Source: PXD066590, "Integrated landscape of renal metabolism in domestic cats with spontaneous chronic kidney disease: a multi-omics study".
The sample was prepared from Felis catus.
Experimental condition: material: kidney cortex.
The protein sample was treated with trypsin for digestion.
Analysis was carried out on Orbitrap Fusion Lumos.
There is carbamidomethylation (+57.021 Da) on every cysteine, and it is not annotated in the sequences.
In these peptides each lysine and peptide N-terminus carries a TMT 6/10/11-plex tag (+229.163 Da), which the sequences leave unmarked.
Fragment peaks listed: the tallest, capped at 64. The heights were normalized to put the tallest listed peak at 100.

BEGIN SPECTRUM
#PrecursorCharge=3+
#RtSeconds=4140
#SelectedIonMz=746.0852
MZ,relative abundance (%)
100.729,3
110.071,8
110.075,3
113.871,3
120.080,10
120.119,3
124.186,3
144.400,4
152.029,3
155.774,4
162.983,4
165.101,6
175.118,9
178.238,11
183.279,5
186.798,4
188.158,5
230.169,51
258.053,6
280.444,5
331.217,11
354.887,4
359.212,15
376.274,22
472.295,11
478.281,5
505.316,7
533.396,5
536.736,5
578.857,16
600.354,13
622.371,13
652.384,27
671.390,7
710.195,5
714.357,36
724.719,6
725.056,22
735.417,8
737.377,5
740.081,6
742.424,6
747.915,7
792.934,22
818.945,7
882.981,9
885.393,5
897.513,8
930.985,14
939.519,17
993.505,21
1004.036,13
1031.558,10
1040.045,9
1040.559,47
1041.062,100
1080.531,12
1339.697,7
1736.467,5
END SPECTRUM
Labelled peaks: 120.080 is immonium F, 230.169 is whole tag, 331.217 is a1, 359.212 is b1, 376.274 is y1, 472.295 is b2, 505.316 is y2, 578.857 is b7(2+), 600.354 is b3, 622.371 is b8(2+), 652.384 is y3, 671.390 is b4, 735.417 is b10(2+), 740.081 is precursor-18(3+), 742.424 is b5, 747.915 is y9(2+), 792.934 is b11(2+), 818.945 is y11(2+), 882.981 is y12(2+), 930.985 is b13(2+), 939.519 is y13(2+), 993.505 is y6, 1080.531 is y7
Peptide call: ELQAAGKSPEDFEK
How sure: 0.99
Modifications: only the fixed ones; Calculated mass: 2235.2355 Da; Backbone bonds with an ion: 11 of 13; Protein match: Glucose-6-phosphate isomerase (GPI, A0ABI7XMM7); Protein positions: 528-541